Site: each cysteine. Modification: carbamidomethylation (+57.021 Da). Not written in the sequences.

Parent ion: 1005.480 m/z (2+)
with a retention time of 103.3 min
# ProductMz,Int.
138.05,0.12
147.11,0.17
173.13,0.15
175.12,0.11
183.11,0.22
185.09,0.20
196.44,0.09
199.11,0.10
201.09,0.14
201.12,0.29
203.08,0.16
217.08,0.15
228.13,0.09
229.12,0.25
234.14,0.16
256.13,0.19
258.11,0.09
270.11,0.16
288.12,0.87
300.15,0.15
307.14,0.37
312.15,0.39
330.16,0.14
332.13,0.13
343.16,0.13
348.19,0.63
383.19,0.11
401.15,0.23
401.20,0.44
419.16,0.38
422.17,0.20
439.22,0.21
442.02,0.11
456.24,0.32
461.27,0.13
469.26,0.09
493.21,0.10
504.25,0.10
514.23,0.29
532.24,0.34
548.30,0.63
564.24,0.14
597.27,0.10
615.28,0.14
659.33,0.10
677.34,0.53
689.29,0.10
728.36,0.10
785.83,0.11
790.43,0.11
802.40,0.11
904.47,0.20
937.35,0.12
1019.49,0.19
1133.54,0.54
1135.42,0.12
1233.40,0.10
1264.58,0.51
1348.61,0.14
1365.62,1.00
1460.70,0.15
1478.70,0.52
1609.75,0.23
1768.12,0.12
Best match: ISEAMLTMNDNIESINSK
Match confidence: near certain
Modified residues: none
Intensity explained: 72%
Backbone bonds with an ion: 16 of 17
Source protein: Glypican-1 (GPC1, A0A671XN67)
Precursor neutral mass: 2008.945 Da
Residues the ladder does not order: I1-S2
Annotated peaks:
m/z 147.11: y1
m/z 173.13: a2
m/z 183.11: b2-H2O
m/z 201.09: internal EA
m/z 201.12: b2
m/z 203.08: internal AM
m/z 217.08: internal SE
m/z 228.13: internal NI
m/z 234.14: y2
m/z 270.11: internal SEA-H2O
m/z 288.12: internal SEA
m/z 312.15: b3-H2O
m/z 330.16: b3
m/z 332.13: internal EAM
m/z 343.16: internal DNI
m/z 348.19: y3
m/z 383.19: b4-H2O
m/z 401.20: b4
m/z 419.16: internal SEAM
m/z 461.27: y4
m/z 504.25: a5
m/z 514.23: b5-H2O
m/z 532.24: b5
m/z 548.30: y5
m/z 659.33: y6-H2O
m/z 677.34: y6
m/z 728.36: b7-H2O
m/z 790.43: y7
m/z 904.47: y8
m/z 1019.49: y9
m/z 1133.54: y10
m/z 1264.58: y11
m/z 1348.61: y12-NH3
m/z 1365.62: y12
m/z 1460.70: y13-H2O
m/z 1478.70: y13
m/z 1609.75: y14

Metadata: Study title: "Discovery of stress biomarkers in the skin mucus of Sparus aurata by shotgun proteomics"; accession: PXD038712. Species sampled: Sparus aurata. Sample details: material: skin mucus; treatment: hypoxia. Protease: trypsin. Run on Q Exactive.